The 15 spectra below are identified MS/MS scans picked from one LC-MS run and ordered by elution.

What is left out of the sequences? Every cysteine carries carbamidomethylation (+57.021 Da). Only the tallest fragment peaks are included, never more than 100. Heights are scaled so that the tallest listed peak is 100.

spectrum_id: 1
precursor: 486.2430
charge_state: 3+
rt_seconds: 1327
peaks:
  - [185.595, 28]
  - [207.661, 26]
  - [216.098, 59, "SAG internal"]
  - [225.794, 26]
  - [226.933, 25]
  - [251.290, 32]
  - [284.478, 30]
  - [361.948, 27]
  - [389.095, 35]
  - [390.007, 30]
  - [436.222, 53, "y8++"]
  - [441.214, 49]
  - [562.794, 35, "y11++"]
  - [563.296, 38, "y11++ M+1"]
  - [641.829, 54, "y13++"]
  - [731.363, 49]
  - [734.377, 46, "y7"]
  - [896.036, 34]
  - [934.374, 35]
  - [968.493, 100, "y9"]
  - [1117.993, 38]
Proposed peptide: SSSAGVPHGQSSSLR, probability 90%
Chemical formula: C58H97N21O23
Monoisotopic mass: 1455.7066 Da
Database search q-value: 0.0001
Species: Chaetomium thermophilum
Measured neutral mass: 1455.707 Da

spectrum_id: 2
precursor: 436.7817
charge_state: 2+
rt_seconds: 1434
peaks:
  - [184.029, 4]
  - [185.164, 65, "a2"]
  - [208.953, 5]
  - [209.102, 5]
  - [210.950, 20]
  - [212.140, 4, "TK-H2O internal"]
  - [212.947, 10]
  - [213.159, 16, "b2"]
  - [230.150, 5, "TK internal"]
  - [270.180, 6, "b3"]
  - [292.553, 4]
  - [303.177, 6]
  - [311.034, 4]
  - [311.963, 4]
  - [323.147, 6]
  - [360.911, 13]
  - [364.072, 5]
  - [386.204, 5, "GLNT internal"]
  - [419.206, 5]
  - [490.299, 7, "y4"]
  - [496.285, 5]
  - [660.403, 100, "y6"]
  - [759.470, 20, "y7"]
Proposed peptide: LVGLNTKK, probability 98%
Chemical formula: C39H73N11O11
Monoisotopic mass: 871.5491 Da
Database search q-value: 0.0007
Species: Chaetomium thermophilum
Measured neutral mass: 871.549 Da

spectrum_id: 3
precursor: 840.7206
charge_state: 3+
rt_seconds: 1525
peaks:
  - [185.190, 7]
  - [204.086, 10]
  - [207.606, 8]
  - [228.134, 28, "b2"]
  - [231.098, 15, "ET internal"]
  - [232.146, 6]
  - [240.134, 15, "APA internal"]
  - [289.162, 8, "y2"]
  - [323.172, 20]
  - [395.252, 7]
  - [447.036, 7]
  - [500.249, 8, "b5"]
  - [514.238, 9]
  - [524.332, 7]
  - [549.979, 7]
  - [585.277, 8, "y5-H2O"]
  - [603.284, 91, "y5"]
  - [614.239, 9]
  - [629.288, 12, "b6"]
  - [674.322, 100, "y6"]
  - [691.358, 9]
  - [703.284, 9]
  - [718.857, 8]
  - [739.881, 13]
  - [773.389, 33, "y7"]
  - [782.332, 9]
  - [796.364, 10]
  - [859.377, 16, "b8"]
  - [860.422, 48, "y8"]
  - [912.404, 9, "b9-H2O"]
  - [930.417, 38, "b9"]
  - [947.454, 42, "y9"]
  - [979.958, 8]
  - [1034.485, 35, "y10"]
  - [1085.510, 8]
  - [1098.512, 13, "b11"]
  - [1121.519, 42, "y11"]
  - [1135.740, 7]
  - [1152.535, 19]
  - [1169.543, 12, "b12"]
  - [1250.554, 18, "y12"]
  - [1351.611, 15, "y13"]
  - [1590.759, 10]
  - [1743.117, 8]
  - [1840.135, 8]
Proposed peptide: VQSGQETEAPAATESSSSVAGQENR, probability 99%
Chemical formula: C99H162N32O45
Monoisotopic mass: 2519.1372 Da
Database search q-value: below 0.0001
Species: Chaetomium thermophilum
Measured neutral mass: 2519.140 Da

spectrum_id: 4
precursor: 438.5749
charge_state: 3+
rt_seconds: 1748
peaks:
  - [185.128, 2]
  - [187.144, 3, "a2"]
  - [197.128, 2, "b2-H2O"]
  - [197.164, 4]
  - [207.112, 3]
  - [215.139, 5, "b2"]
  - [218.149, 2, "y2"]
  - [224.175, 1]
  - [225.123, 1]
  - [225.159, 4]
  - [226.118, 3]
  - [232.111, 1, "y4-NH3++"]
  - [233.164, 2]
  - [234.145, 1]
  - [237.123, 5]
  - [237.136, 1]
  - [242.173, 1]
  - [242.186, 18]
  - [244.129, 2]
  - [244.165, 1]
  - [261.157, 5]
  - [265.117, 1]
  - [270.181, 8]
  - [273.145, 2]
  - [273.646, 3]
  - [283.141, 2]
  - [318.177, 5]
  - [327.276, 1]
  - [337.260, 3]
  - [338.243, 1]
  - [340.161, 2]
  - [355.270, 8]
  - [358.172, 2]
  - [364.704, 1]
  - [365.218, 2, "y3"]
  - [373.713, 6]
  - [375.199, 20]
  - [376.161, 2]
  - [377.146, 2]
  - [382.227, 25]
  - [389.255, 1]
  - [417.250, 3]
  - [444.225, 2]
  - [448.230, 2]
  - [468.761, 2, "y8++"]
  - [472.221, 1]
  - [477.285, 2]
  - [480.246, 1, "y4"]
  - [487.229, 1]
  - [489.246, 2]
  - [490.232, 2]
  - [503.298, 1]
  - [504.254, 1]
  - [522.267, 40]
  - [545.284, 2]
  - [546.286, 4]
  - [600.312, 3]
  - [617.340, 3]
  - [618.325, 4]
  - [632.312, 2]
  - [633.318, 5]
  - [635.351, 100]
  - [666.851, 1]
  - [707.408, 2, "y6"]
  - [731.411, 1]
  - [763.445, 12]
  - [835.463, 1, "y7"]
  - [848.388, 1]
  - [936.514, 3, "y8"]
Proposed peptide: ITYTQKVDFAK, probability 90%
Chemical formula: C61H96N14O18
Monoisotopic mass: 1312.7027 Da
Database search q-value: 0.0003
Species: Chaetomium thermophilum
Measured neutral mass: 1312.703 Da

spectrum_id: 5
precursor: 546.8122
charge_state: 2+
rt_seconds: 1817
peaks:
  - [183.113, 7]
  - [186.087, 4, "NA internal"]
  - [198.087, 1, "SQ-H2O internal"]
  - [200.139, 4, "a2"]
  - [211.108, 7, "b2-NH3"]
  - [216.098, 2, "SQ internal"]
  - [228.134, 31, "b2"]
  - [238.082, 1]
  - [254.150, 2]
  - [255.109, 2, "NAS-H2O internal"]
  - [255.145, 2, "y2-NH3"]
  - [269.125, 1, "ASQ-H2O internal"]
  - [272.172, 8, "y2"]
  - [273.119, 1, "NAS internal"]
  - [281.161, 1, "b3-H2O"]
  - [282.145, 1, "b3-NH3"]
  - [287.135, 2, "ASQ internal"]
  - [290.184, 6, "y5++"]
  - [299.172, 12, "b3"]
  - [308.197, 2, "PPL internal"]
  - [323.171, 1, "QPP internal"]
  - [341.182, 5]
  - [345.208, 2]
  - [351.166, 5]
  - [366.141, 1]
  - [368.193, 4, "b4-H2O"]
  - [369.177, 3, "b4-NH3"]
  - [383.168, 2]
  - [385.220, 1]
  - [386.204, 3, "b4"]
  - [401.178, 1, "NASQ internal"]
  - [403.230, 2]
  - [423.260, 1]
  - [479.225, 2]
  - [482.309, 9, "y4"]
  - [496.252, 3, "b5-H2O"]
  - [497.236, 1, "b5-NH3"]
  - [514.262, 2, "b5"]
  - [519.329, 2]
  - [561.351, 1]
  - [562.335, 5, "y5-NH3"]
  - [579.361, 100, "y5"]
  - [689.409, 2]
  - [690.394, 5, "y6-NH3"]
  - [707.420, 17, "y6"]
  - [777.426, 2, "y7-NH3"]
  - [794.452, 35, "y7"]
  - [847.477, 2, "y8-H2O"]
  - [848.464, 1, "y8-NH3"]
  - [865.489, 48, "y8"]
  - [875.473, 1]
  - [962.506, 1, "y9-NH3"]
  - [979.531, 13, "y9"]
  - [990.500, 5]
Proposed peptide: LNASQPPLPR, probability 99%
Chemical formula: C48H81N15O14
Monoisotopic mass: 1091.6087 Da
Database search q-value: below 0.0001
Species: Chaetomium thermophilum
Measured neutral mass: 1091.610 Da

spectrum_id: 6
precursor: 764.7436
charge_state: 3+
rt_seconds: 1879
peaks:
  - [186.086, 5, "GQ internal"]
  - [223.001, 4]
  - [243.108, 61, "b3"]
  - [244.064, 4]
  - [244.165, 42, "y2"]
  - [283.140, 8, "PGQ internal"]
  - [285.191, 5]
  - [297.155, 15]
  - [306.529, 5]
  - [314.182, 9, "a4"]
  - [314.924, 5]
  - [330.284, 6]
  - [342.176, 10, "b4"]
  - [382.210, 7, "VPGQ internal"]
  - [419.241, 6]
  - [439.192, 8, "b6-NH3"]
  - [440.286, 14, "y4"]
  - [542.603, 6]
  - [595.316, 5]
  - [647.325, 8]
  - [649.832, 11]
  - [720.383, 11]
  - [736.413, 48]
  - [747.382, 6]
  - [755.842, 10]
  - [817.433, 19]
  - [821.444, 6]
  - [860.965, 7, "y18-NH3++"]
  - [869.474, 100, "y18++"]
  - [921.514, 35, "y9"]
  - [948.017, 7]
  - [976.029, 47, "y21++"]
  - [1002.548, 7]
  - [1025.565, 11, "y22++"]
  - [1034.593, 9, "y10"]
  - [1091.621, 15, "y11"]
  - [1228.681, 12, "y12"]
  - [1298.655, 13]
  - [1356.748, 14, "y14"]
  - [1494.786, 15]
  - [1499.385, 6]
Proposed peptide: GGQVGGVPGQVGAHGLPAGQQPVPK, probability 90%
Chemical formula: C100H162N32O30
Monoisotopic mass: 2291.2135 Da
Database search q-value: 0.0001
Species: Chaetomium thermophilum
Measured neutral mass: 2291.209 Da

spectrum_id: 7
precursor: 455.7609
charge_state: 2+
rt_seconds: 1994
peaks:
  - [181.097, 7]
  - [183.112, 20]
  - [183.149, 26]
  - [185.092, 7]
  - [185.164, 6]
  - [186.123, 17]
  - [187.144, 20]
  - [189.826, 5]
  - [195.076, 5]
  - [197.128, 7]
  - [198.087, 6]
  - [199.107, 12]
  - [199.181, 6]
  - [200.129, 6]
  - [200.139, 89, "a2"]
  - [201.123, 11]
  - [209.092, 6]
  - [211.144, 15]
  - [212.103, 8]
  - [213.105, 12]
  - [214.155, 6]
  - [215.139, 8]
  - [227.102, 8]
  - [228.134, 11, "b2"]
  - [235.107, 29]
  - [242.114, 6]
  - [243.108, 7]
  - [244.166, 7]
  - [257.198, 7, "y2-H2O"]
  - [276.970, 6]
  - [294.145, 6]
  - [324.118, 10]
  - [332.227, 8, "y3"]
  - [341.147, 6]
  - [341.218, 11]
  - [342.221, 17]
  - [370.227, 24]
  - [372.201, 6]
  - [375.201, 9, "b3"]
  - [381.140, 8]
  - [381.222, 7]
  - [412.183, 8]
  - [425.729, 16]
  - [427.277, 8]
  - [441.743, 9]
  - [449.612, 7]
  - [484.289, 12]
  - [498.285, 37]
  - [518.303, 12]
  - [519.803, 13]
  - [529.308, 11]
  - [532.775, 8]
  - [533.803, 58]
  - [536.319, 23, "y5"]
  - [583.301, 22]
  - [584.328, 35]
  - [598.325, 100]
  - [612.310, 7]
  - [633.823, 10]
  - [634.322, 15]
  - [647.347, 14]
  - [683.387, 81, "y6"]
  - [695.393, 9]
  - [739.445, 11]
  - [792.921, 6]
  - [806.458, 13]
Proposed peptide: NLFGFGKK, probability 85%
Chemical formula: C44H67N11O10
Monoisotopic mass: 909.5072 Da
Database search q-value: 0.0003
Species: Chaetomium thermophilum
Measured neutral mass: 909.507 Da

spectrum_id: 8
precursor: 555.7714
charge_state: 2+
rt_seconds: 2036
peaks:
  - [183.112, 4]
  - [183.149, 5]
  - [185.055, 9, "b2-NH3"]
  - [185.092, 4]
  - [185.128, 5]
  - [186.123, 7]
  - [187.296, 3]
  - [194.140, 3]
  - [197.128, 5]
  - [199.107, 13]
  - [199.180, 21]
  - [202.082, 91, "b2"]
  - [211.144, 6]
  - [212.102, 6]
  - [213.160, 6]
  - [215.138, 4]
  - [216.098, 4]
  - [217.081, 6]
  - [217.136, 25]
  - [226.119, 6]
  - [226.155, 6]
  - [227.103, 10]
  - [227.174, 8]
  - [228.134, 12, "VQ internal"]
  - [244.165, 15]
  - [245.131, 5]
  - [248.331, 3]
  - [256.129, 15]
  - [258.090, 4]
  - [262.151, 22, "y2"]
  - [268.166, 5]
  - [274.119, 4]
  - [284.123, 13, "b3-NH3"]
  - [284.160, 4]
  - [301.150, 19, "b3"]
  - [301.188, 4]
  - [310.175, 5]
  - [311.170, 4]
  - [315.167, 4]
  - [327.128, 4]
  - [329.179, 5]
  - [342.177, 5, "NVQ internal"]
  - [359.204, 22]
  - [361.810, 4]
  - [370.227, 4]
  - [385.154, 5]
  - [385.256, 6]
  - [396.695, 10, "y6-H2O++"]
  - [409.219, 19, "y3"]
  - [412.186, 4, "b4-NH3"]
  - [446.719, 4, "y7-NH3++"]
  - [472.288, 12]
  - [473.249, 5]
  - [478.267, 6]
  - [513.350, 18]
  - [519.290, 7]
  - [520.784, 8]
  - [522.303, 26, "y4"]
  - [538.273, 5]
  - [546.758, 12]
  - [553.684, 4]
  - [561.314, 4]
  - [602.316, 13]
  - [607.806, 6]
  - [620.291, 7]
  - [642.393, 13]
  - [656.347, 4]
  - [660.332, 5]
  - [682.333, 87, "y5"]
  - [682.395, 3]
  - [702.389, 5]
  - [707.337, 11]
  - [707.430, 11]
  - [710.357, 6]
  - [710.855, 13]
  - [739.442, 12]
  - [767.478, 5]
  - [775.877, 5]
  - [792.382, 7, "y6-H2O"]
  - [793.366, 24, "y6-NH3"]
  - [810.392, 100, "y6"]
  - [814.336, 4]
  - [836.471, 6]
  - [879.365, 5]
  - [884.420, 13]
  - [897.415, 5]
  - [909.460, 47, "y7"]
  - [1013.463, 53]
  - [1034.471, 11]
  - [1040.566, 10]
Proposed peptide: SNVQCLFSR, probability 99%
Chemical formula: C46H75N15O15S
Monoisotopic mass: 1109.5288 Da
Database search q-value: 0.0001
Species: Chaetomium thermophilum
Measured neutral mass: 1109.528 Da

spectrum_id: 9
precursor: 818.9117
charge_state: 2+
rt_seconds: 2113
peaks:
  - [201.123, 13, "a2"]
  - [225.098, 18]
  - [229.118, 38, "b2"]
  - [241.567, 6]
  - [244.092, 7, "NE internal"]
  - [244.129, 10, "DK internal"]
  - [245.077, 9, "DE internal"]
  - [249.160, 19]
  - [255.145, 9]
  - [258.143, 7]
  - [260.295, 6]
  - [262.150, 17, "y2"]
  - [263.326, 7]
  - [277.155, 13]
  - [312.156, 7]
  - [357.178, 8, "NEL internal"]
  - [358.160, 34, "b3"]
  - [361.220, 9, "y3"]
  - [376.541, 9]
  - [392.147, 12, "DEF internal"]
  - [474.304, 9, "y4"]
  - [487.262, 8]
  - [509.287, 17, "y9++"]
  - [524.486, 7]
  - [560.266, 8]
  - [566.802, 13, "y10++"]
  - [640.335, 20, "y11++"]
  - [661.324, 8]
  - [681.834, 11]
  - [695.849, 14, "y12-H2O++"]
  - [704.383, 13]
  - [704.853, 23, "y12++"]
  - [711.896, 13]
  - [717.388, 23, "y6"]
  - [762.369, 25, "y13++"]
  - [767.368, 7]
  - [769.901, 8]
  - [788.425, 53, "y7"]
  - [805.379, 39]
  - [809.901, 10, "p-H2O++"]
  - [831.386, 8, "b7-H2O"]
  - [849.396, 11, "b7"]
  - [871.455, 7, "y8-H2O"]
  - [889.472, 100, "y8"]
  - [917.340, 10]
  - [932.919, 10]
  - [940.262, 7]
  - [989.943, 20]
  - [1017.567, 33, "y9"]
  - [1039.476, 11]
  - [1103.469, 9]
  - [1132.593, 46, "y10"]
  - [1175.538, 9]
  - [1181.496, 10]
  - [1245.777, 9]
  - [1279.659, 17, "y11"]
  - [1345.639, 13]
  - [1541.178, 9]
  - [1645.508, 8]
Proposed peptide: IDEFDKTANELVSR, probability 99%
Chemical formula: C70H113N19O26
Monoisotopic mass: 1635.8104 Da
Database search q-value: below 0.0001
Species: Chaetomium thermophilum
Measured neutral mass: 1635.809 Da

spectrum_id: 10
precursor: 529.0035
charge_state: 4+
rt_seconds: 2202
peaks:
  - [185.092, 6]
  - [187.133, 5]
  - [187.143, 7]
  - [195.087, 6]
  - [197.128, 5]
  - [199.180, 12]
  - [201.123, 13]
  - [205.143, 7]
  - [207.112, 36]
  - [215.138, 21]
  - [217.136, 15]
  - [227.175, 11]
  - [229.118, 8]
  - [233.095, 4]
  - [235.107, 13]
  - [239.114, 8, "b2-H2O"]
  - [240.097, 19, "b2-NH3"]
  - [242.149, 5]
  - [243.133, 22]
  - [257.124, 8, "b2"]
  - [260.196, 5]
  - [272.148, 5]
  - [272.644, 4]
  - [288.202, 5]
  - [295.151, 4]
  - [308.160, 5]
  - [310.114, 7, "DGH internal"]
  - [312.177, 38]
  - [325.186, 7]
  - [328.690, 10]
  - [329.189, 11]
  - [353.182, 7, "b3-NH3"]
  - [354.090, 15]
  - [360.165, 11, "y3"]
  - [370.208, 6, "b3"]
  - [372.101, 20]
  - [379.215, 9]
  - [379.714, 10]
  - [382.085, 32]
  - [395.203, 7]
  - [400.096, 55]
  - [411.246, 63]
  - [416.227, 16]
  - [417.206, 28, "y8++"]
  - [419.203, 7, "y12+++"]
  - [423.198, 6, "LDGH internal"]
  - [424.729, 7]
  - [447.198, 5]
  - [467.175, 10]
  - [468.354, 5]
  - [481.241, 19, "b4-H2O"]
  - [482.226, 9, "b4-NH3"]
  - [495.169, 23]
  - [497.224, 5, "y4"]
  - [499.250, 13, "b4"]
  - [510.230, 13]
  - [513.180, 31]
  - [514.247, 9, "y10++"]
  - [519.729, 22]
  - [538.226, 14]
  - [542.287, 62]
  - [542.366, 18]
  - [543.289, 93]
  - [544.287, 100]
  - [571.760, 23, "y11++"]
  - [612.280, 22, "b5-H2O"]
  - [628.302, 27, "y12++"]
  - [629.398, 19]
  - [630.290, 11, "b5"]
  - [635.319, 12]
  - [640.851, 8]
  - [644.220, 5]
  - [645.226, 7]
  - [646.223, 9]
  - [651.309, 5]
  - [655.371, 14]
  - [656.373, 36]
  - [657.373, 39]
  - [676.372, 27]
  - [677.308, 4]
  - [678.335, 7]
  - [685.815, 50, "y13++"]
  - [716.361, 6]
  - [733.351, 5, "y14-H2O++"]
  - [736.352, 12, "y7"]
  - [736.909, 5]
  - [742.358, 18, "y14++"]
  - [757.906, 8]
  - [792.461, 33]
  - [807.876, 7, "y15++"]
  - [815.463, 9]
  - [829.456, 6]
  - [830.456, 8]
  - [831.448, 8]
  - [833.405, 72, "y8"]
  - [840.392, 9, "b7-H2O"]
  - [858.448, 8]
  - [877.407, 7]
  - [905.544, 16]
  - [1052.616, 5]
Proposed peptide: QQIEMLDLDGHPPAAHGFH, probability 99%
Chemical formula: C93H137N27O28S
Monoisotopic mass: 2111.9847 Da
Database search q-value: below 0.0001
Species: Chaetomium thermophilum
Measured neutral mass: 2111.985 Da
Likely co-fragmented peptide: AYANNFLYSPGKLK [z=3] - b2 235.107 | y2 260.196 | y5 542.366 | y6 629.398 | y7 792.461 | y8 905.544 | y9 1052.616

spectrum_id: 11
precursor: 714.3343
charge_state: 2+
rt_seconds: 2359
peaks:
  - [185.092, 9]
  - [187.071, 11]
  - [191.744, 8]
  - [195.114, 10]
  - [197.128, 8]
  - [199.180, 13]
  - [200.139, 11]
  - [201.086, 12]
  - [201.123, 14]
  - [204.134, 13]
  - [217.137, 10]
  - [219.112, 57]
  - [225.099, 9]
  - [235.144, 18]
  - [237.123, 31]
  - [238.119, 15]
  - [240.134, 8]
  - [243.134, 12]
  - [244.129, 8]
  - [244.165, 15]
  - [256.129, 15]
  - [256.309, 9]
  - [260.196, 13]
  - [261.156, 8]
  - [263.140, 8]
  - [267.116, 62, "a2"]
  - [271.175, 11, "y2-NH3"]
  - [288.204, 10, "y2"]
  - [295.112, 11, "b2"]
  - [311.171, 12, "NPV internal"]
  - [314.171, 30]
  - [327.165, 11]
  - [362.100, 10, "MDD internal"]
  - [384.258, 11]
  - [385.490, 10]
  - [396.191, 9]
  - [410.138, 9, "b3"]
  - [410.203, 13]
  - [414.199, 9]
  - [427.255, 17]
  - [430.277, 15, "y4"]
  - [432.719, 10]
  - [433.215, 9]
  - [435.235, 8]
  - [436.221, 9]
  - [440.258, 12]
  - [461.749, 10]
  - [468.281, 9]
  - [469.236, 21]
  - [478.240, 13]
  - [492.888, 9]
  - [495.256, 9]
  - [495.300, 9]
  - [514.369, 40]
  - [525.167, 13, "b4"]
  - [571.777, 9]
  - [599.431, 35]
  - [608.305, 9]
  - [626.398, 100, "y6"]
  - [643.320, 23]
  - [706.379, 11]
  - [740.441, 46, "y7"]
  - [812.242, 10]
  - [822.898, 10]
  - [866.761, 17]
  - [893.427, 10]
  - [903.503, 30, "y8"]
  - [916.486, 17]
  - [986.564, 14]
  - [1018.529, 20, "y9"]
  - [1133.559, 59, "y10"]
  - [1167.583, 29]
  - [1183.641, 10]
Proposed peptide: YMDDYNPVAAIR, probability 99%
Chemical formula: C63H94N16O20S
Monoisotopic mass: 1426.6551 Da
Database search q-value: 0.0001
Species: Chaetomium thermophilum
Measured neutral mass: 1426.654 Da

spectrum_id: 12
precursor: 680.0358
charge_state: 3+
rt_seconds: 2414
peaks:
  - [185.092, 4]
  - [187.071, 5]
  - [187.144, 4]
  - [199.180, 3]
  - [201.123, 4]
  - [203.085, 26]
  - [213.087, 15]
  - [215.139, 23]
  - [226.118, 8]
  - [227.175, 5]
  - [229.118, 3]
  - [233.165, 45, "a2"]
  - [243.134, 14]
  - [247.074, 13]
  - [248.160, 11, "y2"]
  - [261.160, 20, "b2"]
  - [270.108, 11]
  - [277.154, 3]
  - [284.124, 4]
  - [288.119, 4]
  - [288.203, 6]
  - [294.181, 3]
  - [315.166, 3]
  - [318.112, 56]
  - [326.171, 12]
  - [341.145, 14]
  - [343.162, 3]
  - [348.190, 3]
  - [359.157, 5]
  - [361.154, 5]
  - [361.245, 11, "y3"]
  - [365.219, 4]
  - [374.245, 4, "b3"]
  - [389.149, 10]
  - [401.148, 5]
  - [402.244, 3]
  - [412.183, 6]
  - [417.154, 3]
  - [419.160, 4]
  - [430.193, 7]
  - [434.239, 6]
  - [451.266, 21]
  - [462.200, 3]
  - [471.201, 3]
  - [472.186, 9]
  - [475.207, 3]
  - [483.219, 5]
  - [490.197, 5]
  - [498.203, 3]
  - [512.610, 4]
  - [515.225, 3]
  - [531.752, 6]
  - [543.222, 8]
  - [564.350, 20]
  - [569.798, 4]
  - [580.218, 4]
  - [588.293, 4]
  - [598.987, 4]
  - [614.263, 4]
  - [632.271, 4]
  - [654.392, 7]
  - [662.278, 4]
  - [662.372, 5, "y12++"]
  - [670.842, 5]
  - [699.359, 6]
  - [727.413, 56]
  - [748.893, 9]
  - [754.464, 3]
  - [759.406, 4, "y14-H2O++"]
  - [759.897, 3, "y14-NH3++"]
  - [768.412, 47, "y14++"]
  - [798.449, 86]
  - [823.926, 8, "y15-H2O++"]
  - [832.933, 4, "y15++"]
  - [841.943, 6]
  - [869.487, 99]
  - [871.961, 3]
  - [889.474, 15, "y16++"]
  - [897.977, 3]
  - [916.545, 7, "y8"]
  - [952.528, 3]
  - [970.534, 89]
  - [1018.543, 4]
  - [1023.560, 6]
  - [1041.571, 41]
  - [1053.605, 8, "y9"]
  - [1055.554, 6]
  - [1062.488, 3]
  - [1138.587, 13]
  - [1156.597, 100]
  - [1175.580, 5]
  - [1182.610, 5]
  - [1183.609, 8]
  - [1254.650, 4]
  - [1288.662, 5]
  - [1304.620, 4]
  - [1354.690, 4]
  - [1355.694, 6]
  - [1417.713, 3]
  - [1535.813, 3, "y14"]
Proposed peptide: FILEPDAAQHSQNLILTK, probability 90%
Chemical formula: C92H148N24O28
Monoisotopic mass: 2037.0895 Da
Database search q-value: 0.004
Species: Chaetomium thermophilum
Measured neutral mass: 2037.086 Da

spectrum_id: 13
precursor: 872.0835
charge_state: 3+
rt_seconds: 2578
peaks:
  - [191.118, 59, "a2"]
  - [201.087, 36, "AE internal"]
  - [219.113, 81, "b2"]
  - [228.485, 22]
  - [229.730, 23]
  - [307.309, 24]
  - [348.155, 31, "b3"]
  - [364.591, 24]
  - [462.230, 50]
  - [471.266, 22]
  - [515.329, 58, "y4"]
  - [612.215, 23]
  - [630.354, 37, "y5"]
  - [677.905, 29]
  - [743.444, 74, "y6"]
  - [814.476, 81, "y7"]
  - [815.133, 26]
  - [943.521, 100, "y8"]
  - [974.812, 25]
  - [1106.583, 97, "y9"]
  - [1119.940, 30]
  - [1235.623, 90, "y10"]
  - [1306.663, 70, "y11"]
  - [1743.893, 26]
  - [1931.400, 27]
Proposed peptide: FAEADSKSPEM(+15.99)VAEYEALDNIIR, probability 90%
Chemical formula: C113H176N28O41S
Monoisotopic mass: 2613.2268 Da
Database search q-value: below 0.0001
Species: Chaetomium thermophilum
Measured neutral mass: 2613.229 Da

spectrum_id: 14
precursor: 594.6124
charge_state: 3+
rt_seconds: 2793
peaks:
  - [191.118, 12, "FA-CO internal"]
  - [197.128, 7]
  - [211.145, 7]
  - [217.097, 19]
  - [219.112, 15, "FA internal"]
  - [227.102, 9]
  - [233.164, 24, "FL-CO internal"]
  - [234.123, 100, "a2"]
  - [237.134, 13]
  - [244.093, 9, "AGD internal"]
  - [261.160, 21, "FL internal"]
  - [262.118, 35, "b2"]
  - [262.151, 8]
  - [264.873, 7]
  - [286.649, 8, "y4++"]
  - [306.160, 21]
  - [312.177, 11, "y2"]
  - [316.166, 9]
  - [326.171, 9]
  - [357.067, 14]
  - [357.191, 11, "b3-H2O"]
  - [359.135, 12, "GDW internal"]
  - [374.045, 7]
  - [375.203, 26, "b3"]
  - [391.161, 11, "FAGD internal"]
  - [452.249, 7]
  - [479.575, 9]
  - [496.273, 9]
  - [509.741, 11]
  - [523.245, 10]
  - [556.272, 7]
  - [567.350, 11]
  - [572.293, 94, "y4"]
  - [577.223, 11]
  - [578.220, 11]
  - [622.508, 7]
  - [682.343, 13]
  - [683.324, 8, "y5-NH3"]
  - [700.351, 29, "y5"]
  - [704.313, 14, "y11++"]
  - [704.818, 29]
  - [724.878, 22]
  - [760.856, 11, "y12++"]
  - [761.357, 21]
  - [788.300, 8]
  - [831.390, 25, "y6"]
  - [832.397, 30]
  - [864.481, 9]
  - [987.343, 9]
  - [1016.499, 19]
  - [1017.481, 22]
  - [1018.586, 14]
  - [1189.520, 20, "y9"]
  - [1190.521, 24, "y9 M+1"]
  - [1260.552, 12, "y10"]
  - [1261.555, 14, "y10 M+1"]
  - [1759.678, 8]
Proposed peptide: NFLFAGDWMQPYHR, probability 99%
Chemical formula: C84H112N22O20S
Monoisotopic mass: 1780.8144 Da
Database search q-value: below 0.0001
Species: Chaetomium thermophilum
Measured neutral mass: 1780.815 Da

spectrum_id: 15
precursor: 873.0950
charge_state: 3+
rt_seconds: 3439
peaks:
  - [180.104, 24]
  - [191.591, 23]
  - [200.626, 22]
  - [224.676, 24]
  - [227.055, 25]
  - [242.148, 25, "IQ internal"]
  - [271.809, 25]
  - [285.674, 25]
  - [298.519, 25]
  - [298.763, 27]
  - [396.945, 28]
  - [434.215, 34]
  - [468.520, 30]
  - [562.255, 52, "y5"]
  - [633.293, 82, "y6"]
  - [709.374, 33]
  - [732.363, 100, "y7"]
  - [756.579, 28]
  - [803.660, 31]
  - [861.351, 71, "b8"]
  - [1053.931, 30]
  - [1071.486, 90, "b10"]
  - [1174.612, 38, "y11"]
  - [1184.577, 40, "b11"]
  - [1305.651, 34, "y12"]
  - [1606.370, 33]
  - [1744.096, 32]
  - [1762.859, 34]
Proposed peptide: RADCSPSSPIIQMLDTLVAESNGR, probability 90%
Chemical formula: C107H181N33O39S2
Monoisotopic mass: 2616.2636 Da
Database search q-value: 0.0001
Species: Chaetomium thermophilum
Measured neutral mass: 2616.263 Da

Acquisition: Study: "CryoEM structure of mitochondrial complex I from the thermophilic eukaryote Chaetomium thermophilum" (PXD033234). This one is from Thermochaetoides thermophila. The sample: material: purified mitochondrial complex I. Peptides were generated by digestion with trypsin. The instrument was Orbitrap Fusion Lumos, and the fragmentation method was HCD.